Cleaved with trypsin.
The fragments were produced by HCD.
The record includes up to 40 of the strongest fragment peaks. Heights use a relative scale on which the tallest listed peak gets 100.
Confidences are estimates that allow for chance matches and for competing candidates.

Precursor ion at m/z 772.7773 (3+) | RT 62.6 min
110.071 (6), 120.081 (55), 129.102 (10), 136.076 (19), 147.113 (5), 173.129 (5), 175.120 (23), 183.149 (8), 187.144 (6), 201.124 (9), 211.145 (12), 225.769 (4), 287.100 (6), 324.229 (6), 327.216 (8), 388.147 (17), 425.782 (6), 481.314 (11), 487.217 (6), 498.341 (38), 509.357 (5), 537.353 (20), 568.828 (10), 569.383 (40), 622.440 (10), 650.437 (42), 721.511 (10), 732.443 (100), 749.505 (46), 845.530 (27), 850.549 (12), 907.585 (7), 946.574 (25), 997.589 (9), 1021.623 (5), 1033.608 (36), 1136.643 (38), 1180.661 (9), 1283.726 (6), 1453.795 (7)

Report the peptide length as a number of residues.
The peptide is 21 residues long.

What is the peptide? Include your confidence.
1. ARVPIIVTGNDFSTLYAPLIR [very high]

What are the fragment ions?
{"y1": 175.12, "y4": 498.34, "y5": 569.38, "y6": 732.44, "y7": 845.53, "y8": 946.57, "y9": 1033.61, "b3": 327.22, "b5": 537.35, "b6": 650.44, "b7": 749.51, "b8": 850.55, "b8(2+)": 425.78, "b9": 907.59, "b10": 1021.62, "b11": 1136.64, "b11(2+)": 568.83, "b12": 1283.73, "y4-NH3": 481.31, "b14-H2O": 1453.80, "a5": 509.36, "a6": 622.44, "a7": 721.51, "internal VT-CO": 173.13, "internal PI-CO": 183.15, "internal VT": 201.12, "internal PI": 211.15, "internal GND": 287.10, "internal PII": 324.23, "internal TGND": 388.15, "imm F": 120.08, "imm Y": 136.08}

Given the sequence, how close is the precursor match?
The error is +4.3 ppm, given a calculated m/z of 772.7740.

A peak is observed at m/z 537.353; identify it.
What appears at m/z 537.353 is b5, namely the first 5 residues (ARVPI), charge 1+.